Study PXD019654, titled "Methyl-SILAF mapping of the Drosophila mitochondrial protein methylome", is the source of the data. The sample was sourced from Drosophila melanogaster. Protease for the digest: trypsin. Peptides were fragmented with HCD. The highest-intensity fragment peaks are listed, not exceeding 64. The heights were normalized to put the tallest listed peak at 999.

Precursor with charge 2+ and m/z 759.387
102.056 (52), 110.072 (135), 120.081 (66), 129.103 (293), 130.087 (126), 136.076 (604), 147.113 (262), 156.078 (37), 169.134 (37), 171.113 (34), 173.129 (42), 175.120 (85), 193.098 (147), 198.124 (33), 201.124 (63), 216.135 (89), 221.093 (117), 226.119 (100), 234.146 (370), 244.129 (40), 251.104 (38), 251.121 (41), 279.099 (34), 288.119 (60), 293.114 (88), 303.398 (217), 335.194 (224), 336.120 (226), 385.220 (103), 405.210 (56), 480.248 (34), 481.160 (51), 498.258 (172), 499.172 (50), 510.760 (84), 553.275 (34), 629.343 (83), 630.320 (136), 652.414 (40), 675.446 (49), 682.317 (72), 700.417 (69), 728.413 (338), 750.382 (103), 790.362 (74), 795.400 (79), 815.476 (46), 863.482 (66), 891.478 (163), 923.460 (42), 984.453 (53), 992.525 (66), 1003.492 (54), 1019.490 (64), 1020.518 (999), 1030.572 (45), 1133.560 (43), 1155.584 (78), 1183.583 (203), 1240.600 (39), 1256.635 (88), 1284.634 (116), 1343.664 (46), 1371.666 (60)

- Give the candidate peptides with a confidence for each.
  RVEPFVYEYTSK, 0.99

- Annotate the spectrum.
  1020.518 (b8), 136.076 (immonium Y), 234.146 (y2), 728.413 (b6), 129.103 (y1-H2O), 147.113 (y1), 335.194 (y3), 1183.583 (b9), 498.258 (y4), 891.478 (b7), 130.087 (y1-NH3), 1284.634 (b10), 385.220 (b3), 750.382 (p-H2O²⁺), 216.135 (y2-H2O), 293.114 (YE internal), 1256.635 (a10), 510.760 (b8²⁺), 629.343 (b5), 1155.584 (a9), 790.362 (y6), 700.417 (a6), 863.482 (a7), 120.081 (immonium F), 992.525 (a8), 1371.666 (b11), 1003.492 (b8-NH3), 102.056 (immonium E), 1343.664 (y11-H2O), 1133.560 (y9), 480.248 (y4-H2O)
Probable second peptide in the scan: GYDYPQLESYQR [z=2] - 175.120 (y1), 221.093 (b2), 336.120 (b3), 553.275 (y4), 682.317 (y5), 795.400 (y6), 923.460 (y7)